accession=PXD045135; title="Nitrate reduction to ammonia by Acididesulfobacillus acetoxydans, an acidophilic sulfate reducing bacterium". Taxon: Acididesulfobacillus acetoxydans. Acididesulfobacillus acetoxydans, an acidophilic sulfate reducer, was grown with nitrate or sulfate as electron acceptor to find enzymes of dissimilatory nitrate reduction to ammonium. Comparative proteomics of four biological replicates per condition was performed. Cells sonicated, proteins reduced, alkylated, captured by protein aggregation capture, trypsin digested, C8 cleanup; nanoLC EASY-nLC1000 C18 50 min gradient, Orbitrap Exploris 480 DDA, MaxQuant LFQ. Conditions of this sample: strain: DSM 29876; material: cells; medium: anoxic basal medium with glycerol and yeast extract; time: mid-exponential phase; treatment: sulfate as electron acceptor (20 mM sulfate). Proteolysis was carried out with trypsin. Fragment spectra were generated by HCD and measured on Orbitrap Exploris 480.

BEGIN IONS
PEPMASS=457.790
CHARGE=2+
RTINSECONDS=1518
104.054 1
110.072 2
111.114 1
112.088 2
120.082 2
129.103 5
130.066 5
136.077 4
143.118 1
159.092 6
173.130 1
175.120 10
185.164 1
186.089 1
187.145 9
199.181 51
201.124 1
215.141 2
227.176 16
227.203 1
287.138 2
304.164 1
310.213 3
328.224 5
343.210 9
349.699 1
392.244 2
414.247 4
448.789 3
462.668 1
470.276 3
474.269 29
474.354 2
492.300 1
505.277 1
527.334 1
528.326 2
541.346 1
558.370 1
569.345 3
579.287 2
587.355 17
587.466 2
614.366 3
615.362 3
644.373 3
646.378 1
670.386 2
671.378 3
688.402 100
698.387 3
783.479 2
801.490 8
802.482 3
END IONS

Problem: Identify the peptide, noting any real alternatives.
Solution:
* LITLGLER | high, 99%

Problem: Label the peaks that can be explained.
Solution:
| m/z | ion |
|---|---|
| 175.120 | y1 +R |
| 304.164 | y2 +E |
| 474.269 | y4 +GL |
| 587.355 | y5 +L |
| 688.402 | y6 +T |
| 801.490 | y7 +I |
| 227.176 | b2 +LI |
| 328.224 | b3 +T |
| 287.138 | y2-NH3 |
| 569.345 | y5-H2O |
| 670.386 | y6-H2O |
| 671.378 | y6-NH3 |
| 783.479 | y7-H2O |
| 392.244 | y7-H2O++ |
| 310.213 | b3-H2O |
| 199.181 | a2 |
| 187.145 | int. IT-CO |
| 215.141 | int. IT |
| 112.088 | immonium R-NH3 |
Probably co-isolated: RLAEVWSLAPAR (3+, m/z 456.93): y3 343.210, y4 414.247, b4 470.276, y5 527.334, y6 614.366